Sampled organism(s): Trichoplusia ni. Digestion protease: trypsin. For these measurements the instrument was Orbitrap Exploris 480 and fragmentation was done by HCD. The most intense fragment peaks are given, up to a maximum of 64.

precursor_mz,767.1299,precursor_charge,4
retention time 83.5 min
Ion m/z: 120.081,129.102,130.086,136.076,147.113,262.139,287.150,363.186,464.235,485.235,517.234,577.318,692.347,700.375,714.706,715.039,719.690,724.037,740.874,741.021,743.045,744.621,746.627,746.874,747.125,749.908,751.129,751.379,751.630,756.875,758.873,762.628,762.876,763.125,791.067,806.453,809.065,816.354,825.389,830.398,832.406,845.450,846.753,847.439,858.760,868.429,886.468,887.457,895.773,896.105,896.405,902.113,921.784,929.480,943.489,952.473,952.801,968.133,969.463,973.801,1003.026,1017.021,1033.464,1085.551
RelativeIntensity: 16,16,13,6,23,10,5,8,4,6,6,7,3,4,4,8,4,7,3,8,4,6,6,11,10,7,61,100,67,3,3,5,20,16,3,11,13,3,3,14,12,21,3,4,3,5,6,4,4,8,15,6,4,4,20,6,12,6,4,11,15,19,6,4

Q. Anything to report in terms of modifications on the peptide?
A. Yes. The peptide carries the following: carbamidomethylation on C15 and oxidation on M20.

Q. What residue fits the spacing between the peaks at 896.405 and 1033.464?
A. The step is 137.059; histidine (H) has residue mass 137.059 and matches it.

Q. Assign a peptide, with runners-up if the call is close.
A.
* FRLIAEDVQGRNVLC[Carbamidomethyl]NFHGM[Oxidation]DLTTDK | very high

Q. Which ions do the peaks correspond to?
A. 120.081 [immonium F]; 129.102 [y1-H2O]; 130.086 [y1-NH3]; 147.113 [y1]; 262.139 [y2]; 287.150 [b2-NH3]; 363.186 [y3]; 464.235 [y4]; 485.235 [y9-CH4SO++]; 517.234 [y9++]; 577.318 [y5]; 692.347 [y6]; 700.375 [b12++]; 724.037 [b18+++]; 741.021 [y19+++]; 743.045 [b19+++]; 749.908 [b13++]; 751.129 [p-CH4SO++++]; 751.379 [p-CH4SO++++ iso1]; 751.630 [p-CH4SO++++ iso2]; 762.628 [p-H2O++++]; 762.876 [p-NH3++++]; 763.125 [p-NH3++++ iso1]; 806.453 [b14++]; 830.398 [b21+++]; 832.406 [y8-CH4SO]; 845.450 [b7]; 886.468 [b15++]; 896.405 [y8]; 943.489 [b16++]; 969.463 [y9-CH4SO]; 973.801 [b25+++]; 1017.021 [b17++]; 1033.464 [y9]; 1085.551 [b18++]